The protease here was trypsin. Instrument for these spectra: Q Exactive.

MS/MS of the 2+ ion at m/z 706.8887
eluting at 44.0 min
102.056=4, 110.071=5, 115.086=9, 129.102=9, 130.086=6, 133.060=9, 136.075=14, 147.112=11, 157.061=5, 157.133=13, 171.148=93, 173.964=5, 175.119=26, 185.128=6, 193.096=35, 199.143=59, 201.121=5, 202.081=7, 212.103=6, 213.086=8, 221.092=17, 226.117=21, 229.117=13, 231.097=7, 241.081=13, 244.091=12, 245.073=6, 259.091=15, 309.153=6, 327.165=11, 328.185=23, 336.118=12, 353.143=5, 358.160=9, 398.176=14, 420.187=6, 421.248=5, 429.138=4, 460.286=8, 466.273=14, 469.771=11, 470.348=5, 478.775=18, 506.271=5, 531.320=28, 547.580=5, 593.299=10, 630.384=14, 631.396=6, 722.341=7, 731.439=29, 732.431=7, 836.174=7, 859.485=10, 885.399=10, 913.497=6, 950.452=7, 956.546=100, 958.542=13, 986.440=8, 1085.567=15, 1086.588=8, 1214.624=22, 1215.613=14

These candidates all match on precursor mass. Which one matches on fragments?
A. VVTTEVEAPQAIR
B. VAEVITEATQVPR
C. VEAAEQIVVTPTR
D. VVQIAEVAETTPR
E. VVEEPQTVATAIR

E = VVEEPQTVATAIR.

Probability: 99%
Explained peaks: y1+ = 175.119, y4+ = 460.286, y5+ = 531.320, y6+ = 630.384, y7+ = 731.439, y8+ = 859.485, y9+ = 956.546, y9++ = 478.775, y10+ = 1085.567, y11+ = 1214.624, b2+ = 199.143, b3+ = 328.185, y8-H2O++ = 421.248, y9-H2O++ = 469.771, a2+ = 171.148, AI-CO internal = 157.133, AI internal = 185.128, TV internal = 201.121, PQ internal = 226.117, VE internal = 229.117, EE-CO internal = 231.097, EE-H2O internal = 241.081, EE internal = 259.091, PQT-H2O internal = 309.153, PQT internal = 327.165, VEE internal = 358.160, imm E = 102.056